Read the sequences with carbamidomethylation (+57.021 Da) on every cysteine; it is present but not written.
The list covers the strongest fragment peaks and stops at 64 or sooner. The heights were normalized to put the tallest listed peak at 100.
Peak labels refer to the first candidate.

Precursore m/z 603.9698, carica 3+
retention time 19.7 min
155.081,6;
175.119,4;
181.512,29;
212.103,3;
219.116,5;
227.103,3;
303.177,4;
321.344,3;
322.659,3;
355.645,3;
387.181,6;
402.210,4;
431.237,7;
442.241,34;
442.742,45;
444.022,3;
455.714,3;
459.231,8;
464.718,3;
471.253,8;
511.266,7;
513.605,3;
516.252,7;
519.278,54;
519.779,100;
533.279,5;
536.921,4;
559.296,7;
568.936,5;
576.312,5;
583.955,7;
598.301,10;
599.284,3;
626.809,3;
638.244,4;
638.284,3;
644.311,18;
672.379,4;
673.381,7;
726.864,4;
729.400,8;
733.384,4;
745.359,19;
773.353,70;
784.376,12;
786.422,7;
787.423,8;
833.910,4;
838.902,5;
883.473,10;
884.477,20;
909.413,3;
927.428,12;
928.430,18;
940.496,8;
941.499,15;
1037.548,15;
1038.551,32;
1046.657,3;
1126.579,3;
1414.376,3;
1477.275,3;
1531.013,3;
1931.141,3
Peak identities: internal PG 155.081 | y1 175.119 | internal GPG 212.103 | internal EP 227.103 | y2 303.177 | b7(2+) 322.659 | b8(2+) 387.181 | b4 402.210 | y3 431.237 | y8(2+) 442.241 | b5 459.231 | b6 516.252 | y10(2+) 519.278 | y4 559.296 | b7 644.311 | y5 672.379 | y6 729.400 | b16-18(2+) 745.359 | b8 773.353 | y7 786.422 | y8 883.473 | b10-18 909.413 | b10 927.428 | y9 940.496 | y10 1037.548
Putative peptide: RSSAGGQEPGPGGLQQQR
Conf.: 0.99
PTMs: none; Chemical formula: C72H120N28O27; Precursor error: -0.1 ppm; Bonds covered: 14 of 17; Taxon: Chlamydomonas reinhardtii

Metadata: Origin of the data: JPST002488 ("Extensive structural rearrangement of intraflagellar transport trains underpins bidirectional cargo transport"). The specimen is from Chlamydomonas reinhardtii. Sample conditions: strain: CC-4422 (dhc1b-3, mt+); genotype: dhc1b-3 temperature-sensitive dynein-2 heavy chain mutant; material: cilia; treatment: 34 °C for 10 hours, in situ DSSO cross-linking; medium: Tris-acetate-phosphate (TAP); extract: DSSO cross-linked peptides, size exclusion chromatography fraction; fraction: SEC B12. Cleaved with trypsin. Instrument | Orbitrap Eclipse.